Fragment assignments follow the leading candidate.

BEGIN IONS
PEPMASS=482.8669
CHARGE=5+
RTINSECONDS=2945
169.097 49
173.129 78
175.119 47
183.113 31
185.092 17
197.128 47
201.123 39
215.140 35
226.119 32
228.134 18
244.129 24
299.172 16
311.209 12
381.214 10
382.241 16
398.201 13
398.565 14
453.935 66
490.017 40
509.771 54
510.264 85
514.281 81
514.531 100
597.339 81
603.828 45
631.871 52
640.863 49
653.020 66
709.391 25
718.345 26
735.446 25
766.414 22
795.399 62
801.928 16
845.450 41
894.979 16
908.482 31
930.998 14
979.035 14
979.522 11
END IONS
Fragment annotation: 175.12 (y1+ +R); 597.34 (y12++); 398.57 (y12+++); 640.86 (y13++ +S); 709.39 (y14++ +H); 766.41 (y15++ +N); 801.93 (y16++ +A); 845.45 (y17++ +S); 894.98 (y18++ +V); 979.04 (y20++ +PA); 653.02 (y20+++); 244.13 (b3+ +GVS); 226.12 (b3-H2O+)
Proposed peptides:
1. GVSLPPAVSANHSHAAAALASLGRR [good]
PTMs: none
Theoretical neutral mass: 2409.2989 Da
Backbone bonds with an ion: 10 of 24
Protein: Protein TASOR (Tasor, Q69ZR9)
Location: 1051-1075
Measured neutral mass: 2409.298 Da
Stretches of unproven order: G1-S3, L4-P5, P6-A7, H14-R24

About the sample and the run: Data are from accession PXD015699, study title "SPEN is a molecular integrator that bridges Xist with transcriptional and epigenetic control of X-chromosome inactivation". Sample species: Mus musculus. Recorded for this sample: material: nuclear extract; extract: GFP-trap immunoprecipitate. Protein digestion was performed with trypsin. Acquired on Q Exactive HF-X with HCD.